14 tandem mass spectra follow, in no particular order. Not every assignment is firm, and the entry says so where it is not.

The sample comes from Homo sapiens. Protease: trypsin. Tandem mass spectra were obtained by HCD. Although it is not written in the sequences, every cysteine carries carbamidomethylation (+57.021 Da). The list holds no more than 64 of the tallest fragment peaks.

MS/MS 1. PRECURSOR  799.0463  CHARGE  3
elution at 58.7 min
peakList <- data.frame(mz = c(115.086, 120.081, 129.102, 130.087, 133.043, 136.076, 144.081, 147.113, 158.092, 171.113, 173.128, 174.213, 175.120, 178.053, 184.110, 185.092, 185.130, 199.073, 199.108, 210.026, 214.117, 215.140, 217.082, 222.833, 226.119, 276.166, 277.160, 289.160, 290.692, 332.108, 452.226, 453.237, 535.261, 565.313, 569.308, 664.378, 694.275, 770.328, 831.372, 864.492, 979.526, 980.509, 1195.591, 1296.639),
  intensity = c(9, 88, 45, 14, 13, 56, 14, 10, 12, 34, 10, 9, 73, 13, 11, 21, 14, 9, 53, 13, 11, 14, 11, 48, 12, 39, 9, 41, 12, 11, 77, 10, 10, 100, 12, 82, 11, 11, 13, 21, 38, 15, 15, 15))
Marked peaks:
ion	m/z
immonium C(cam)	133.043
immonium Y	136.076
y1-NH3	158.092
a2	171.113
y1	175.120
int PS	185.092
int SE-H2O	199.073
b2	199.108
int SE	217.082
y2	289.160
int SED	332.108
y3	452.226
y4	565.313
y5	664.378
y7	864.492
y8	979.526
y10	1195.591
y11	1296.639
First choice: PTPSLNNNCTTSEDSLVLYNR, confident, 99%
Elemental formula: C99H159N29O38S

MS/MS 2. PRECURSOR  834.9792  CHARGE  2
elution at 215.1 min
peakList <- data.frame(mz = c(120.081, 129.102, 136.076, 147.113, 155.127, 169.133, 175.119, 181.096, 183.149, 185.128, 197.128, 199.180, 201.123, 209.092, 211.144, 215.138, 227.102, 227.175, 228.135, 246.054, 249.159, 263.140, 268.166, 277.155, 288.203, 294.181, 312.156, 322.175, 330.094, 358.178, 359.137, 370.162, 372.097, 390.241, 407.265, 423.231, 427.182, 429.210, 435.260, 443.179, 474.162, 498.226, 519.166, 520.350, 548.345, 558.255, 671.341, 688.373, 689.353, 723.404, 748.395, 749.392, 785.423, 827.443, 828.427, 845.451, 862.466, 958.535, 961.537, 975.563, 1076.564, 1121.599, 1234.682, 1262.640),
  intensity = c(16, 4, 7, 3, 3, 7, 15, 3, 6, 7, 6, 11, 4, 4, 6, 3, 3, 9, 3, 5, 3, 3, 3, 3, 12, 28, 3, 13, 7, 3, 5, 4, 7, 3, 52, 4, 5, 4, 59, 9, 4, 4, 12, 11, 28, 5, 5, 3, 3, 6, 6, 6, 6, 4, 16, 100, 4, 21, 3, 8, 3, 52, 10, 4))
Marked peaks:
ion	m/z
immonium Y	136.076
y1	175.119
a2	181.096
int PI-CO	183.149
int IL-CO	199.180
b2	209.092
int PI	211.144
int IL	227.175
int IY-CO	249.159
int IY	277.155
y2	288.203
a3	294.181
b3	322.175
int PPY	358.178
int LIY	390.241
a4	407.265
y7 2+	423.231
int PPYA	429.210
b4	435.260
a5	520.350
b5	548.345
int PPYAE	558.255
int PPYAEL	671.341
y6	748.395
y7-H2O	827.443
y7-NH3	828.427
y7	845.451
y8	958.535
y9	1121.599
y10	1234.682
First choice: [-17.0265]-QPILIYIPPYAELR, fairly confident, 90%
Elemental formula: C82H125N17O20

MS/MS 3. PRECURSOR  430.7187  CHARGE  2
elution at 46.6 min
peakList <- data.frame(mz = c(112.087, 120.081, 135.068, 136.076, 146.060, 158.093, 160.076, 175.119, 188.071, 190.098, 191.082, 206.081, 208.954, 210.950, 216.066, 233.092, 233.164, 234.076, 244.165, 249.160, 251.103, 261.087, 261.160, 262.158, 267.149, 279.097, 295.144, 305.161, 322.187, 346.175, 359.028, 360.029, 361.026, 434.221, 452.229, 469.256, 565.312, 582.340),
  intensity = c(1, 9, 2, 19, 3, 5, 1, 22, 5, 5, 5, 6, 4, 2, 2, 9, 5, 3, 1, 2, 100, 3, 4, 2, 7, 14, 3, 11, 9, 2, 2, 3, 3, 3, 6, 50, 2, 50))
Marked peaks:
ion	m/z
immonium R-NH3	112.087
immonium F	120.081
immonium Y	136.076
y1-NH3	158.093
y1	175.119
int IF-CO	233.164
a2	251.103
b2-H2O	261.087
int IF	261.160
int FF-CO	267.149
b2	279.097
int FF	295.144
y2-NH3	305.161
y2	322.187
y3-NH3	452.229
y3	469.256
y4-NH3	565.312
y4	582.340
First choice: DYIFFR, fairly confident, 85% or DYLFFR, doubtful, 5%
Elemental formula: C43H57N9O10

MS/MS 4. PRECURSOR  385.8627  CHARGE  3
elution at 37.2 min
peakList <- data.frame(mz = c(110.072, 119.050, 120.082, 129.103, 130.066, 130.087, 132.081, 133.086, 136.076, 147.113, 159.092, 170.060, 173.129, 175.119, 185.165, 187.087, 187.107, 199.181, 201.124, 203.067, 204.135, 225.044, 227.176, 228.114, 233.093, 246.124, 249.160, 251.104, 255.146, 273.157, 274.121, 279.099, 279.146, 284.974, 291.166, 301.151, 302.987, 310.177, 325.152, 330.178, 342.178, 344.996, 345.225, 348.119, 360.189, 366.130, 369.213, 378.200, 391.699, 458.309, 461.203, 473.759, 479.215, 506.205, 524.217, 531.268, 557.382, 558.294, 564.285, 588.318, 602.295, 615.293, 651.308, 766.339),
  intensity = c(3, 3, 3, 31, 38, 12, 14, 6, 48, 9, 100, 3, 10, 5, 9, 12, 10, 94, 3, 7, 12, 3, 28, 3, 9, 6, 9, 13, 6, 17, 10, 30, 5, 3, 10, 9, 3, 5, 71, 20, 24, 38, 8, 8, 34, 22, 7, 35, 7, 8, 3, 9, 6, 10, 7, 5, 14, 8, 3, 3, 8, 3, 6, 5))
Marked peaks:
ion	m/z
y1-H2O	129.103
y1-NH3	130.087
immonium Y	136.076
y1	147.113
immonium W	159.092
y2-NH3	187.107
a2	199.181
int DS	203.067
y2	204.135
b2	227.176
int SW-CO	246.124
int YD-CO	251.104
y3-H2O	273.157
int SW	274.121
int YD	279.099
y3	291.166
int YDS-H2O	348.119
y4-H2O	360.189
int YDS	366.130
y4	378.200
int IYDS	479.215
y5	564.285
y6	651.308
y7	766.339
First choice: LIYDSWSSGK, confident, 99%
Elemental formula: C53H78N12O17

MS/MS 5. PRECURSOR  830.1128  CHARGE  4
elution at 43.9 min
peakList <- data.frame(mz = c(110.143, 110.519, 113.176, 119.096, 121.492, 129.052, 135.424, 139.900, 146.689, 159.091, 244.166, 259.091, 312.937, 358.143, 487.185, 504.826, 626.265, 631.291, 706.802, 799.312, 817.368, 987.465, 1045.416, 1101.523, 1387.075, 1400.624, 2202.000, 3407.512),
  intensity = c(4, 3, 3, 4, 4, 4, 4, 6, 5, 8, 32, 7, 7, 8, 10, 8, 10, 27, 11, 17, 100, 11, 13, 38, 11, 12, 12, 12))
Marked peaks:
ion	m/z
immonium W	159.091
y2	244.166
int EE	259.091
int PME	358.143
int PMEE	487.185
y5	631.291
b8-H2O	799.312
y6	817.368
y8	987.465
b10	1045.416
y9	1101.523
y12	1400.624
First choice: LADDADDTPMEESALQNTNNANGIWEEEPK, tentative, 60%

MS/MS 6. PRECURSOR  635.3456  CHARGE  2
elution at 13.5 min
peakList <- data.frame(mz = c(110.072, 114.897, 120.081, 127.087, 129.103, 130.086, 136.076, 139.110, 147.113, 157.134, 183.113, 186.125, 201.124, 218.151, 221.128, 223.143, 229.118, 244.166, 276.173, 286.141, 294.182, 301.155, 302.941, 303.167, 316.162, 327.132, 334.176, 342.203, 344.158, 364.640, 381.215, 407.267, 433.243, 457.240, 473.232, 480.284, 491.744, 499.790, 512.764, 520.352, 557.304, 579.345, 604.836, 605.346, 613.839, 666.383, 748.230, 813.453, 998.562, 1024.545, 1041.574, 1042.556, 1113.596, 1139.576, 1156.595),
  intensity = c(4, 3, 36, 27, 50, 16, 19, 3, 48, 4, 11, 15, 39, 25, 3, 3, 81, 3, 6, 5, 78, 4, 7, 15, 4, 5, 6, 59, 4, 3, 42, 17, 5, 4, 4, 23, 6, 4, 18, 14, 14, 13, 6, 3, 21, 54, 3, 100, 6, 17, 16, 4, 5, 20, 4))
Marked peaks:
ion	m/z
immonium F	120.081
a1	129.103
y1-NH3	130.086
immonium Y	136.076
y1	147.113
int GK	186.125
y2-NH3	201.124
y2	218.151
int KF	276.173
a3	301.155
int FSV	334.176
y3	381.215
int FSVV	433.243
b4	457.240
y4	480.284
y9 2+	499.790
y10 2+	557.304
y5	579.345
y6	666.383
y7	813.453
y9	998.562
y10	1113.596
First choice: [+43.0058]-LDGKFSVVYAK, leaning, 80% or LDGK[+43.0058]FSVVYAK, doubtful, 20%

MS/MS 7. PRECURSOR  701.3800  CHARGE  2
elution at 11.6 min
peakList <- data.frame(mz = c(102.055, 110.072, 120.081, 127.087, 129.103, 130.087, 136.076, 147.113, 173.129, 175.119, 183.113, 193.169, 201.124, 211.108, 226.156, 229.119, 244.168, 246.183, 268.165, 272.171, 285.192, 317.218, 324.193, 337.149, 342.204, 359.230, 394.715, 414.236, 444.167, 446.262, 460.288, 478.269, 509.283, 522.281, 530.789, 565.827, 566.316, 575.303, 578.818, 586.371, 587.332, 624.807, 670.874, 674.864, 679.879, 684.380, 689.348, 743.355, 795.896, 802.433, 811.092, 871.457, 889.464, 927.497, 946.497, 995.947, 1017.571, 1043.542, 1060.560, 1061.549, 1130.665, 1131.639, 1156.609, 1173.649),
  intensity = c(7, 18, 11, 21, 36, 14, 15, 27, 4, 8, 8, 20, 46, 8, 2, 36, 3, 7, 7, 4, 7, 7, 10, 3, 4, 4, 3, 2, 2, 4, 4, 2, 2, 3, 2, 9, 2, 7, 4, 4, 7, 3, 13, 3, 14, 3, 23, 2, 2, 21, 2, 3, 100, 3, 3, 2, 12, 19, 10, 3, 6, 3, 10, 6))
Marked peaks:
ion	m/z
a1	102.055
y1-H2O	129.103
y1-NH3	130.087
y1	147.113
a2	201.124
b2-H2O	211.108
b2	229.119
y2	246.183
int LK[+43.0058]	285.192
y3	317.218
b3-H2O	324.193
b3	342.204
b7 2+	414.236
y4	446.262
y9 2+	530.789
y5	575.303
y10-NH3 2+	578.818
y10 2+	587.332
y6	689.348
y7	802.433
y8-H2O	871.457
y8	889.464
y9-NH3	1043.542
y9	1060.560
y10	1173.649
First choice: EVLK[+43.0058]SLNEEAVK, fairly confident, 90%
Elemental formula: C60H104N16O22

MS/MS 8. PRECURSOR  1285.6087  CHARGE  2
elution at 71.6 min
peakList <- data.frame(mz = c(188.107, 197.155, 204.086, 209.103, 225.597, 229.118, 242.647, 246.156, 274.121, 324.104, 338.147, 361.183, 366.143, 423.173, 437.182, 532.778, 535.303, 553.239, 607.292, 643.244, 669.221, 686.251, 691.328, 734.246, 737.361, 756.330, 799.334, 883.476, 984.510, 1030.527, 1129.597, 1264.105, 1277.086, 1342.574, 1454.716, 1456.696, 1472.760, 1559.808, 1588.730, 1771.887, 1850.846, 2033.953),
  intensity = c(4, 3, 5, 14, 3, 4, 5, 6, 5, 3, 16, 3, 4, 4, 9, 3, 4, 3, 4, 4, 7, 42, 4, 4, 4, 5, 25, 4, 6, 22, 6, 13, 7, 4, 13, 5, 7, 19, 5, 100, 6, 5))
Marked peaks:
ion	m/z
y2	246.156
y3	361.183
b5-NH3	669.221
b5	686.251
b6	799.334
y10	1030.527
y11	1129.597
parent-NH3 2+	1277.086
b11	1342.574
y14	1472.760
y15	1559.808
y17	1771.887
First choice: [+43.0058]-FNDEHIPDSPFVVPVASLSDDAR, fairly confident, 90%
Elemental formula: C113H168N30O39

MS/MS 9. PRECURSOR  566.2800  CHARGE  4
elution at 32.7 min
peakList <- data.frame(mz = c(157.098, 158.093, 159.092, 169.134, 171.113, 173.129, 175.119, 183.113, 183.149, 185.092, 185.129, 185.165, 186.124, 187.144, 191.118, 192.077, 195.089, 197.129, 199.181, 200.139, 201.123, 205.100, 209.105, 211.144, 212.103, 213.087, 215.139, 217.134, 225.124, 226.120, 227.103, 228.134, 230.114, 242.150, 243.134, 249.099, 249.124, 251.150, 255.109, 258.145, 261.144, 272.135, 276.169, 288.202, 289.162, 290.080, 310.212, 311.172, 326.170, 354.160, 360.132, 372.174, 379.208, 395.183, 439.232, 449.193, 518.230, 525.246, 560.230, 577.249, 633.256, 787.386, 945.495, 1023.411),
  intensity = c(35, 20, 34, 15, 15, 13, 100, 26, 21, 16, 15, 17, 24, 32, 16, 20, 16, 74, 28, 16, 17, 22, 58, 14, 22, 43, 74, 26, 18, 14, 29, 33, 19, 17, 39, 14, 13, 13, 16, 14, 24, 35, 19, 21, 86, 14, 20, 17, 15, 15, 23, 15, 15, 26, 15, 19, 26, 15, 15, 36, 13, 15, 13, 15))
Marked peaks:
ion	m/z
y1-NH3	158.093
immonium W	159.092
y1	175.119
b2	209.105
y2-NH3	272.135
y2	289.162
int IQH	379.208
b3	395.183
y3	449.193
b8 2+	525.246
y4-NH3	560.230
y4	577.249
y6	787.386
First choice: AHWFEIQHIQPSPLQCNR picked at isotope +1, tentative, 50% or AHWFEIQHIQ[+0.9840]PSPLQCNR, doubtful, 30% or AHWFEIQ[+0.9840]HIQPSPLQCNR, doubtful, 5%

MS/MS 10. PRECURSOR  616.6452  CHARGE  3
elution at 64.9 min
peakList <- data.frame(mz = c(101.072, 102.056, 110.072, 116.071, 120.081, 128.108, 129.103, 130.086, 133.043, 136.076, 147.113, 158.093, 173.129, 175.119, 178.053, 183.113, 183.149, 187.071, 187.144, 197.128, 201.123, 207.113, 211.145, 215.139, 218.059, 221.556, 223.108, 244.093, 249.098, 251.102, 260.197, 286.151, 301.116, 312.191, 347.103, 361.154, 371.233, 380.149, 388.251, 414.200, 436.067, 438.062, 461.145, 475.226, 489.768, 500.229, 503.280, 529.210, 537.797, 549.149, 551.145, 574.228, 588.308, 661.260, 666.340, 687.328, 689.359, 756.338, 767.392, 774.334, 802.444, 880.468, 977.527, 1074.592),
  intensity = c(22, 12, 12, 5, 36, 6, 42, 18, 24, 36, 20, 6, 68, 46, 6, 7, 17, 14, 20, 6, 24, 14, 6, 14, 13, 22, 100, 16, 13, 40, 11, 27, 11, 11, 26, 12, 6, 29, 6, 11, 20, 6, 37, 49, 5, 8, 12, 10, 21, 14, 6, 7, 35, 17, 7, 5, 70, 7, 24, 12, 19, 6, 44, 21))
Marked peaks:
ion	m/z
immonium Q	101.072
immonium E	102.056
y1-H2O	129.103
y1-NH3	130.086
immonium C(cam)	133.043
immonium Y	136.076
y1	147.113
a2	173.129
b2-H2O	183.113
b2	201.123
y2	260.197
int GEN	301.116
int PLT	312.191
int CGE	347.103
b3	361.154
y3-NH3	371.233
y3	388.251
int GENL	414.200
int CGEN	461.145
y4	503.280
b5-H2O	529.210
y9 2+	537.797
b6	661.260
y5	666.340
int PPLTYD	687.328
b7-H2O	756.338
y6	767.392
b7	774.334
y7	880.468
y8	977.527
y9	1074.592
First choice: TVCGENLPPLTYDQLK, confident, 99%
Elemental formula: C81H130N20O27S

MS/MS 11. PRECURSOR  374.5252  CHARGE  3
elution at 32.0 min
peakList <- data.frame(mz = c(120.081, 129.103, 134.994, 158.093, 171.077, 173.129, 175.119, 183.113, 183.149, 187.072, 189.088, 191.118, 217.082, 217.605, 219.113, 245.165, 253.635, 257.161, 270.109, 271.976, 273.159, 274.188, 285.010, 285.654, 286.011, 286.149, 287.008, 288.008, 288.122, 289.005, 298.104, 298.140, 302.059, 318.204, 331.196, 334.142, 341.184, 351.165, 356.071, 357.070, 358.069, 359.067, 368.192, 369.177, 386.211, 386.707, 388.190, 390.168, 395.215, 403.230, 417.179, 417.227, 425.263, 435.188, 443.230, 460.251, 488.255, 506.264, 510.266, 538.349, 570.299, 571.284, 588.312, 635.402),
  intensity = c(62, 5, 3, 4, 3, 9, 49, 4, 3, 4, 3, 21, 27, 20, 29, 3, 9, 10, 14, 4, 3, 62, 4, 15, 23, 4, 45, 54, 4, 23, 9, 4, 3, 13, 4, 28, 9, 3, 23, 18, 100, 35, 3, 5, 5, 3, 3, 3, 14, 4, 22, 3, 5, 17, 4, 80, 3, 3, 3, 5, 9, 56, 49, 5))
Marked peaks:
ion	m/z
immonium F	120.081
y1-NH3	158.093
y1	175.119
int AD	187.072
int DT-CO	189.088
a2	191.118
int DT	217.082
b2	219.113
y2-NH3	257.161
int ADT-H2O	270.109
y2	274.188
y5-H2O 2+	285.654
y5-NH3 2+	286.149
int ADT	288.122
b3	334.142
y3	403.230
b4-H2O	417.179
b4	435.188
y4-NH3	443.230
y4	460.251
y5-H2O	570.299
y5-NH3	571.284
y5	588.312
First choice: FADTVQGEVR, confident, 99%
Elemental formula: C48H76N14O17

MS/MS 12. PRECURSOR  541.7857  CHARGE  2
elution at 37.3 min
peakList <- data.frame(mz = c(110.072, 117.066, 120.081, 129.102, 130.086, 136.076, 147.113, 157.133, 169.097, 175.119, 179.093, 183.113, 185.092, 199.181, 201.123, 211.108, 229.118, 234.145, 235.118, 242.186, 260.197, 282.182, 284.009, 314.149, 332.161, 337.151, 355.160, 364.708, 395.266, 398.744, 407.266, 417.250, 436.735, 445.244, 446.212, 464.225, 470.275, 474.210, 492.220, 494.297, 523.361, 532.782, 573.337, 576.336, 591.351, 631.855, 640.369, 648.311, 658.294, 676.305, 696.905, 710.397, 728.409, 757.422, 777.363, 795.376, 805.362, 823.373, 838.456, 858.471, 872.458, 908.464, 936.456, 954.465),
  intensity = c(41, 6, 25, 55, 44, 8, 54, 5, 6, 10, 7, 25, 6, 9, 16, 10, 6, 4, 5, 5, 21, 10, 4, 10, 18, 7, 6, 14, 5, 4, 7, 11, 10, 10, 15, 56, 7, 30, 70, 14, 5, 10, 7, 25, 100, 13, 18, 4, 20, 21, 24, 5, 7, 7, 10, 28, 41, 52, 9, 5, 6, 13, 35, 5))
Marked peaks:
ion	m/z
immonium H	110.072
immonium F	120.081
y1-H2O	129.102
y1-NH3	130.086
y1	147.113
a2	183.113
int PS	185.092
b2	211.108
int HP	235.118
y2-H2O	242.186
y2	260.197
int PSF-H2O	314.149
int PSF	332.161
b4-H2O	337.151
b4	355.160
y6 2+	364.708
y3	407.266
y8 2+	436.735
int PSFL	445.244
a5	464.225
b5-H2O	474.210
b5	492.220
y4	494.297
parent-H2O 2+	532.782
y5-H2O	573.337
y5	591.351
a7	648.311
b7-H2O	658.294
b7	676.305
y6-H2O	710.397
y6	728.409
a8	795.376
b8-H2O	805.362
b8	823.373
y8	872.458
a9	908.464
b9	936.456
First choice: [-17.0265]-QVGSHPSFLK, confident, 99%
Elemental formula: C50H75N13O14

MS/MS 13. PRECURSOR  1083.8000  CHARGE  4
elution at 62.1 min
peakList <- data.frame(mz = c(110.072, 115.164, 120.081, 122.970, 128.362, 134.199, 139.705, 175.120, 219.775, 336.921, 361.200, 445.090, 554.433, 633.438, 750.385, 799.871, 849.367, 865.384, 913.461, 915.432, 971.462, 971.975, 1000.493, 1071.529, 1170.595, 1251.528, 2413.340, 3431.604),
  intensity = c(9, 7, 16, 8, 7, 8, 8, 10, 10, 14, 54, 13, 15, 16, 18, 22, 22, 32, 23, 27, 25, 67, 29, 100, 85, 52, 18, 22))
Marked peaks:
ion	m/z
immonium H	110.072
immonium F	120.081
y1	175.120
y2	361.200
y6	913.461
y7	1000.493
y8	1071.529
y9	1170.595
First choice: MADSTTMLSISDPIHMVLIKTDIFGETTLVASYFLEWR, tentative, 60%

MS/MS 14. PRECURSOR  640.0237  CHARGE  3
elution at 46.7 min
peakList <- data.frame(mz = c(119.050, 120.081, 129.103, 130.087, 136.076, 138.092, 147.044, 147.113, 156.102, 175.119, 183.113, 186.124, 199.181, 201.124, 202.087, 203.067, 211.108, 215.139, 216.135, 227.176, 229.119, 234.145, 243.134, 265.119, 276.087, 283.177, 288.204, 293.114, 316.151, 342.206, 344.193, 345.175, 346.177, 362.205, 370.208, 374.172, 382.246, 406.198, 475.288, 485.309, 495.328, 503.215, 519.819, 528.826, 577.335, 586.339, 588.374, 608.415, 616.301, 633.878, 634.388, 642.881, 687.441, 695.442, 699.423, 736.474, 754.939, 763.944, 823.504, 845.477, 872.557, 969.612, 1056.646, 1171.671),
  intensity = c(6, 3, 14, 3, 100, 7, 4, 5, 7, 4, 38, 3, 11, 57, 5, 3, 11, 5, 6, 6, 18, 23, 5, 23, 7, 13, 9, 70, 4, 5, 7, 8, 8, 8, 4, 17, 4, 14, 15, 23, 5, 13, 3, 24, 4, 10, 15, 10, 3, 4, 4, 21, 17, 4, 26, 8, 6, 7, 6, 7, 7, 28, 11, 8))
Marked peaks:
ion	m/z
y1-H2O	129.103
y1-NH3	130.087
immonium Y	136.076
y1	147.113
int GK	186.124
int LL-CO	199.181
a2	201.124
int DS	203.067
b2-H2O	211.108
int EL-CO	215.139
y2-H2O	216.135
int LL	227.176
b2	229.119
y2	234.145
int EL	243.134
int YE-CO	265.119
int PGK	283.177
int YE	293.114
int LDS	316.151
int LLD	342.206
y3-H2O	344.193
y3-NH3	345.175
y3	362.205
int SPGK	370.208
b3-H2O	374.172
int PGKV	382.246
int YEL	406.198
y4	475.288
y9 2+	485.309
int PGKVL	495.328
b4-H2O	503.215
y10-H2O 2+	519.819
y10 2+	528.826
y11-H2O 2+	577.335
y11 2+	586.339
y5	588.374
int PGKVLL	608.415
b5-H2O	616.301
y12-H2O 2+	633.878
y12 2+	642.881
y6	687.441
y13 2+	699.423
y14-H2O 2+	754.939
y14 2+	763.944
y15 2+	845.477
y8	872.557
y9	969.612
y10	1056.646
y11	1171.671
First choice: EVYELLDSPGKVLLQSK, confident, 99%
Elemental formula: C87H144N20O28